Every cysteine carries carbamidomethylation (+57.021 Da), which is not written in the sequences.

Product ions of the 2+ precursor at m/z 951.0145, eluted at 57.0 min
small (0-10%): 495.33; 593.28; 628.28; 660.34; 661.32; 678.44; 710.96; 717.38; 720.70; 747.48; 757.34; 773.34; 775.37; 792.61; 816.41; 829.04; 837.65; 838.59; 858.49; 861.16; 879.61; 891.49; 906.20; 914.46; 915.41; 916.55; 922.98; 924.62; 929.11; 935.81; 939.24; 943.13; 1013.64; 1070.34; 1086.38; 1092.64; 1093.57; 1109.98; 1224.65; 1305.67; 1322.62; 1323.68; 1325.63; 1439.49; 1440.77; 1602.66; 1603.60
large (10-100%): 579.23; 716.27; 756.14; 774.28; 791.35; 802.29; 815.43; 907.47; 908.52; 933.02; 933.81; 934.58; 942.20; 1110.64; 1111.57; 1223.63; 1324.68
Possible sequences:
  NLAYDTLPVVVHGNGPTK(+6.02): 99%
Error: -0.3 ppm; Share of listed intensity explained: 51%; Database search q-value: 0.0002; Precursor neutral mass: 1900.014 Da; Order not shown by the fragments: N1-A3, Y4-D5, G13-K18
Interpreted peaks: y6 (579.23), b6-H2O (660.34), b6-NH3 (661.32), y7 (716.27), y7 M+1 (717.38), b7-H2O (773.34), b7-NH3 (774.28), b7-NH3 M+1 (775.37), b7 (791.35), y15^2 (802.29), y8 (815.43), y8 M+1 (816.41), y9 (914.46), precursor-H2O^2 (942.20), y10 (1013.64), b10 (1086.38), y11-H2O (1092.64), y11 (1110.64), y11 M+1 (1111.57), y12 (1223.63), y12 M+1 (1224.65), b12-NH3 (1305.67), b12 (1322.62), y13 (1324.68), y13 M+1 (1325.63)

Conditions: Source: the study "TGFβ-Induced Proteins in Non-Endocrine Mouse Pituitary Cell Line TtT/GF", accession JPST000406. Sample origin: Mus musculus. The study asks which proteins are induced by TGFβ in the mouse pituitary cell line TtT/GF, which has folliculostellate and pericyte-like properties. SILAC was used: vehicle-treated cells in light medium were mixed with heavy-labelled cells treated with TGFβ or with the TGFβ receptor I inhibitor SB431542, in three experiments, with fractionated samples measured twice. The sample: strain: TtT/GF; material: cultured cells; silac mix: vehicle (light) and SB431542 TGFβ receptor I inhibitor (heavy); fraction: fraction 13. The peptides come from proteins digested with trypsin. Spectra were acquired on LTQ Orbitrap. Fragment m/z values are accurate only to about 0.5.